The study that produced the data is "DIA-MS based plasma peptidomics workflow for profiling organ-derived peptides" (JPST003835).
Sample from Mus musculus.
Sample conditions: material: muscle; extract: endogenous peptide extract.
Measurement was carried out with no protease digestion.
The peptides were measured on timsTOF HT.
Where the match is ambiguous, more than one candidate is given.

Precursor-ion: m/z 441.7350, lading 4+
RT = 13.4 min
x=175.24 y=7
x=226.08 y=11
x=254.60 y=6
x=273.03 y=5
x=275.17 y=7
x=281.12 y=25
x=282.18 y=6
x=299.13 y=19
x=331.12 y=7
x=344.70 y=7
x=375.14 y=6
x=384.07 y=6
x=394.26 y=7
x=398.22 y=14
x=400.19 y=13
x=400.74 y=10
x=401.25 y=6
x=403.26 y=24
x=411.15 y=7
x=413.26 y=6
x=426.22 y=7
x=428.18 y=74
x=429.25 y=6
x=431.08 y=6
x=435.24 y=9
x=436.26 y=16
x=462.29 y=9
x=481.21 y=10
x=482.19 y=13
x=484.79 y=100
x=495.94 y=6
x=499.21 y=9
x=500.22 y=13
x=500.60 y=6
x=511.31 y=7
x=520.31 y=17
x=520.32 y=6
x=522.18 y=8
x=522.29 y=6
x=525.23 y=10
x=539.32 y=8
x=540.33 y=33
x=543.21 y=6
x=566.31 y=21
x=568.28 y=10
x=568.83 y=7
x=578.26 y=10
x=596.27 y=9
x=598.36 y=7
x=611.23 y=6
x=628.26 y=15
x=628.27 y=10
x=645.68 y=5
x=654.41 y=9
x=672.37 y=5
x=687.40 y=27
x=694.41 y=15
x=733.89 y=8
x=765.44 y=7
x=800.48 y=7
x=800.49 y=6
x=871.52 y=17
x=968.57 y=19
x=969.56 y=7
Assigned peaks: internal-PAL = 282.18; internal-SNE = 331.12; internal-HKK = 394.26; internal-LFH = 398.22; y6^2 = 400.74; y3 = 403.26; internal-EPSN = 428.18; internal-PALF = 429.25; y7^2 = 436.26; b5-18 = 481.21; b5-17 = 482.19; y8^2 = 484.79; b5 = 499.21; y9^2 = 520.31; internal-PSNEP = 525.23; y4 = 540.33; internal-PALFH = 566.31; y10^2 = 568.83; b6-17 = 611.23; b6 = 628.26; y5 = 687.40; y13^2 = 733.89; y6 = 800.48; y7 = 871.52; y8 = 968.57
Best candidate: AEPSNEPAPALFHKKQ
Confidence in the match: 99%
Other candidates: n/a
Mods: none; Formula: C79H122N22O24; Calculated mass: 1762.9002 Da; Precursor mass error: +6.0 ppm; Cleavages seen: 10 of 15; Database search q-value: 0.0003; Source protein: Histone-lysine N-methyltransferase Smyd1 (Smyd1, P97443); Position in protein: 475-490; Organism: Mus musculus; Order taken from the database: A1-P3, S4-N5, K14-Q16